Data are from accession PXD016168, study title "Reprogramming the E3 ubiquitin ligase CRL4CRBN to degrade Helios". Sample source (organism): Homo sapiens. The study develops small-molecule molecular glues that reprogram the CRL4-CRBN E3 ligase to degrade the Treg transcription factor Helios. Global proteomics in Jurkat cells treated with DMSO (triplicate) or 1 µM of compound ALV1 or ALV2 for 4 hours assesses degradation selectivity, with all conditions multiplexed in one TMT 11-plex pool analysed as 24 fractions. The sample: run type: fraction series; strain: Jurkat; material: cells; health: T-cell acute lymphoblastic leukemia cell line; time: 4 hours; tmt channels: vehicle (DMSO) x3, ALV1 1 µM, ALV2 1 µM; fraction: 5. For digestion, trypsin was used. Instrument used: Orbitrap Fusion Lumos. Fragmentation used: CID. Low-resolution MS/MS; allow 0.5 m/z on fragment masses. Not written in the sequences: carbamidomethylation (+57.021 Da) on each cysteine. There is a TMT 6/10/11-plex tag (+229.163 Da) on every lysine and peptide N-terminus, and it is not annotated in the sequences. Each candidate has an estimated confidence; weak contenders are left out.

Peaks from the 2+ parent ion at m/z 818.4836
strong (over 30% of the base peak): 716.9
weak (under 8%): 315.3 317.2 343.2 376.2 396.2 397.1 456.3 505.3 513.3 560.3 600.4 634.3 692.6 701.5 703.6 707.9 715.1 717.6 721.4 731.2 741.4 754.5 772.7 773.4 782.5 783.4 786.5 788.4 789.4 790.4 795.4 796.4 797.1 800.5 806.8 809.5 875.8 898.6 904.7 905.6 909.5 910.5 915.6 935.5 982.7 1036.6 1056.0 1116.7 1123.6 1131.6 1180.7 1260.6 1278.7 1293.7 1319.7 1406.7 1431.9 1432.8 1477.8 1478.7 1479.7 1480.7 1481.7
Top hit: LLGSTLTSEEK 99%
Molecular formula: C66[13C]8H128N14[15N]2O24; Monoisotopic mass: 1634.9496 Da; Precursor mass error: +1.8 ppm; Share of listed intensity explained: 24%; Backbone bonds with an ion: 8 of 10; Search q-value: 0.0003; Precursor neutral mass: 1634.953 Da
Fragment assignments:
  376.2 y1
  505.3 y2
  634.3 y3
  721.4 y4
  935.5 y6
  1036.6 y7
  1180.7 y9
  1293.7 y10
  343.2 b1
  456.3 b2
  701.5 b5
  915.6 b7
  1131.6 b9
  1260.6 b10
  796.4 b6-H2O
  315.3 a1
  786.5 a6
  809.5 precursor-H2O^2